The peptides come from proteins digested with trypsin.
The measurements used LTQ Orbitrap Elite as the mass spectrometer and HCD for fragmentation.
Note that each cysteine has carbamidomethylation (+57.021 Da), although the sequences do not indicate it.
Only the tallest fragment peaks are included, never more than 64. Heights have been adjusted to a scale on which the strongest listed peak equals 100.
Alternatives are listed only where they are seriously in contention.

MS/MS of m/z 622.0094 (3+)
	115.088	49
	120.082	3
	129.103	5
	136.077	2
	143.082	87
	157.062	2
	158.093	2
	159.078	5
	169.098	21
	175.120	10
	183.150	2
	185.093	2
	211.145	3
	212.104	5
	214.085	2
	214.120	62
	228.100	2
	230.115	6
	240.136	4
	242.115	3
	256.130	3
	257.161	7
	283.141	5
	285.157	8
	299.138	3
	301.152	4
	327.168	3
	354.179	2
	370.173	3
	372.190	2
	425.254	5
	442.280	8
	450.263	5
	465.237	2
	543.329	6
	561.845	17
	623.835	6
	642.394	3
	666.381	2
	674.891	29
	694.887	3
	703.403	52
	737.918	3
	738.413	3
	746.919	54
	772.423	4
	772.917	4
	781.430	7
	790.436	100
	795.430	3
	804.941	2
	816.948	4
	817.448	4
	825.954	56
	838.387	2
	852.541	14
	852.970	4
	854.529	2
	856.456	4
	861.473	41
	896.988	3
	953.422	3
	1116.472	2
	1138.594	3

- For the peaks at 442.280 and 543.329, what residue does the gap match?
  Between the peaks lies a gap of 101.049, matching threonine (T), for which the residue mass is 101.048.

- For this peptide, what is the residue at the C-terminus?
  Arginine, R.

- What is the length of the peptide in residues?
  19 amino acid residues.

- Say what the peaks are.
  [(790.44, "y15^2"), (143.08, "b2"), (214.12, "b3"), (825.95, "y16^2"), (746.92, "y14^2"), (703.40, "y13^2"), (115.09, "a2"), (861.47, "y17^2"), (674.89, "y12^2"), (561.85, "y10^2"), (852.54, "y8"), (175.12, "y1"), (285.16, "b4"), (442.28, "y4"), (257.16, "a4"), (781.43, "y15-18^2"), (230.12, "int(AAS)"), (543.33, "y5"), (159.08, "int(AS)"), (425.25, "y4-17"), (212.10, "int(AAS-18)"), (817.45, "y16-17^2"), (301.15, "int(AAAS)"), (816.95, "b17^2"), (642.39, "y6"), (694.89, "y13-17^2"), (211.15, "int(PL)"), (738.41, "y14-18^2 iso1"), (896.99, "y18^2"), (242.12, "int(SGP)"), (737.92, "y14-18^2"), (372.19, "b5"), (354.18, "b5-18"), (666.38, "y12-17^2"), (158.09, "y1-17"), (183.15, "int(PL-28)")]

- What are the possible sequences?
  AAAASSGPENRPLVTPLGR - very strong, 99%

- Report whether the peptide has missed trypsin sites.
  It has none.

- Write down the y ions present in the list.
  y1, y4, y5, y6, y8, y10, y12, y13, y14, y15, y16, y17 and y18.

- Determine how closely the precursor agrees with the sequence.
  With a calculated m/z of 622.0060, the error comes to +5.4 ppm.

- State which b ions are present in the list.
  b2, b3, b4, b5 and b17.